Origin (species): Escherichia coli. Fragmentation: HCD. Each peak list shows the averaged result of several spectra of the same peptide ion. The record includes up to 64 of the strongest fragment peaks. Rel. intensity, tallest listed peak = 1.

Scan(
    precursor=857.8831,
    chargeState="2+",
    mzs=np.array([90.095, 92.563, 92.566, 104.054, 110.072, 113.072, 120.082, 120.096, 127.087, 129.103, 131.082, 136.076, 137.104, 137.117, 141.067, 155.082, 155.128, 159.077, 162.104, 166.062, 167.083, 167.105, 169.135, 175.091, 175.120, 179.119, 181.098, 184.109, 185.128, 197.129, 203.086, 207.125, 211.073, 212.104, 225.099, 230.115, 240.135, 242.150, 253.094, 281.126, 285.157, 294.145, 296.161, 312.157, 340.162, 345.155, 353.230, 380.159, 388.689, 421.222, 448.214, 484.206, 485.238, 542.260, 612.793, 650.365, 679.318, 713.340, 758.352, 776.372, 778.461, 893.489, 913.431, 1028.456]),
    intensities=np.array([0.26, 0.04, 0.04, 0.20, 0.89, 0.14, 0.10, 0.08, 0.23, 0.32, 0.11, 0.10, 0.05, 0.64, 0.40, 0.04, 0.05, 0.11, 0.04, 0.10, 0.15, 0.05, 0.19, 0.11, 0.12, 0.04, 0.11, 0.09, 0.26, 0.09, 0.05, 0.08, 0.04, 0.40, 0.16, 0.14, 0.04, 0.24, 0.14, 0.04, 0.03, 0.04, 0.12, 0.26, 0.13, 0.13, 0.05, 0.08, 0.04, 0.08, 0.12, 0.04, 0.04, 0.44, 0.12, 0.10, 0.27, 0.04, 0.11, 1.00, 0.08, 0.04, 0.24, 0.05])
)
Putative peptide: GTAM[Oxidation]NPVDHPHGGGEGR[Label:13C(6)15N(4)]
Estimated probability: 0.99
PTMs: oxidation on M4 and a heavy SILAC label on R17
Intensity explained: 58%
Source protein: Large ribosomal subunit protein uL2 (rplB, P60422)
Position in protein: 222-238
Explained peaks:
  185.13 y1 +R[Label:13C(6)15N(4)]
  242.15 y2 +G
  485.24 y5 +GGE
  542.26 y6 +G
  679.32 y7 +H
  776.37 y8 +P
  388.69 y8++
  913.43 y9 +H
  1028.46 y10 +D
  612.79 y12++ +PV
  159.08 b2 +GT
  230.12 b3 +A
  448.21 y9-H2O++
  141.07 b2-H2O
  212.10 b3-H2O
  131.08 a2
  169.14 int PV-CO
  197.13 int PV
  225.10 int DH-CO
  253.09 int DH
  312.16 int PVD
  104.05 Imm-M
  110.07 Imm-H